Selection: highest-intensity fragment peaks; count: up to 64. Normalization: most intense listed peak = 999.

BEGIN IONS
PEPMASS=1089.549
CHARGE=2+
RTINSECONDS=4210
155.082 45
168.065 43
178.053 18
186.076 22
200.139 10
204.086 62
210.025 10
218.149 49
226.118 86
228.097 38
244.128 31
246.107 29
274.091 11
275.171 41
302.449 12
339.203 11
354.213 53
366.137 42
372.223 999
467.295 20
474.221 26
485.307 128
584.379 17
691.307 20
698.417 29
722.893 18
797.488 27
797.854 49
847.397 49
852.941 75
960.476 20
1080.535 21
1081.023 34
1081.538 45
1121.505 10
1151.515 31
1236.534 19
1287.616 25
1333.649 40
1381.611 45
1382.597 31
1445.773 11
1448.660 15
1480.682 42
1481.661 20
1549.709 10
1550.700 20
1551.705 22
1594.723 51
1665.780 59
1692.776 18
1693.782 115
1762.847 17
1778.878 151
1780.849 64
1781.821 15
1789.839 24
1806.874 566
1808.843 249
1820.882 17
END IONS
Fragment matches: y4 372.223, b16 1806.874, a16 1778.878, y5 485.307, b15 1693.782, PGA internal 226.118, y15++ 852.941, a15 1665.780, y4-H2O 354.213, b14 1594.723, y2 218.149, b14++ 797.854, b15++ 847.397, PG internal 155.082, b12 1381.611, b13 1480.682, y3 275.171, b3-H2O 228.097, precursor-NH3++ 1081.023, b10 1151.515, y7 698.417, b3 246.107, y8 797.488, b5 474.221, b16-NH3 1789.839, precursor-H2O++ 1080.535, b12++ 691.307, y13++ 722.893, y6 584.379, LPGA internal 339.203, y2-H2O 200.139
Ranked matches:
* SSALDMENFRTEVNVLPGAK 99%
Modified residues: none | Chemical formula: C93H152N26O32S | Calculated monoisotopic mass: 2177.0787 Da | Share of listed intensity explained: 76% | Backbone bonds with an ion: 11 of 19 | Source protein: Inter-alpha-trypsin inhibitor heavy chain H2 (ITIH2, P19823) | Species: Homo sapiens | Order not shown by the fragments: S1-A3, L4-D5, M6-E7, N8-R10, T11-E12, A19-K20

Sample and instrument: Sample from Homo sapiens. The sample: material: depleted plasma; treatment: adalimumab; clinical group: axial spondyloarthritis, non-responder. Digestion protease: trypsin. Data were collected on Q Exactive HF.